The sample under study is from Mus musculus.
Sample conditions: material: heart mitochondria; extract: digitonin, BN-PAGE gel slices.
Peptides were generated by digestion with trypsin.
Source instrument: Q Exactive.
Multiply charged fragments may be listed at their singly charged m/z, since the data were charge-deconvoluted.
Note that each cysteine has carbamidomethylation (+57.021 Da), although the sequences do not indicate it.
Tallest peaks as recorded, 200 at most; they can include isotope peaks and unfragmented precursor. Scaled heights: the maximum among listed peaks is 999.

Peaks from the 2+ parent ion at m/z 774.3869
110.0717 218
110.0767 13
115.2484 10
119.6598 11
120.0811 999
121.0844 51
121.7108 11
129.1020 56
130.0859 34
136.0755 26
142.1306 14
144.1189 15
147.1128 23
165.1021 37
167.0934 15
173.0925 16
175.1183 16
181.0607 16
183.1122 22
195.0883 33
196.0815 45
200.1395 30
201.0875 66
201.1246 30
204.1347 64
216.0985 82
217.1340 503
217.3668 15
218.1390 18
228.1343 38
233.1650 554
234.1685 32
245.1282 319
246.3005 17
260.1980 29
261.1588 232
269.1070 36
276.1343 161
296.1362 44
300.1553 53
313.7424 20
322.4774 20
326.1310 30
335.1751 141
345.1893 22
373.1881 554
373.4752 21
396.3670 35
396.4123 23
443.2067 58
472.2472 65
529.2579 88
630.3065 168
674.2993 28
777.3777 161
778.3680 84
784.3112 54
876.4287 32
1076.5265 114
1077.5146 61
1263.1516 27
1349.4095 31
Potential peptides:
#1 PFQVAEVFTGHMGK (0.99)
Elemental formula: C71H106N18O19S
Precursor mass error: -0.6 ppm
Intensity explained: 72%
Bond coverage: 11 of 13
Species: Mus musculus
Observed mass: 1546.759 Da
Peptide ends: one end was not made by the enzyme
Stretches of unproven order: P1-F2, A5-E6
Ions assigned: [(147.11, "y1"), (204.13, "y2"), (335.18, "y3"), (529.26, "y5"), (630.31, "y6"), (777.38, "y7"), (876.43, "y8"), (245.13, "b2"), (373.19, "b3"), (472.25, "b4"), (1076.53, "b10"), (129.10, "y1-H2O"), (130.09, "y1-NH3"), (217.13, "a2"), (345.19, "a3"), (167.09, "GH-CO internal"), (173.09, "AE-CO internal"), (195.09, "GH internal"), (200.14, "QV-CO internal"), (201.09, "AE internal"), (228.13, "QV internal"), (269.11, "HM internal"), (276.13, "FQ internal"), (296.14, "TGH internal"), (300.16, "VAE internal"), (326.13, "GHM internal"), (443.21, "FTGH internal"), (110.07, "imm(H)"), (120.08, "imm(F)"), (121.08, "imm(F) isotope"), (218.14, "a2 isotope")]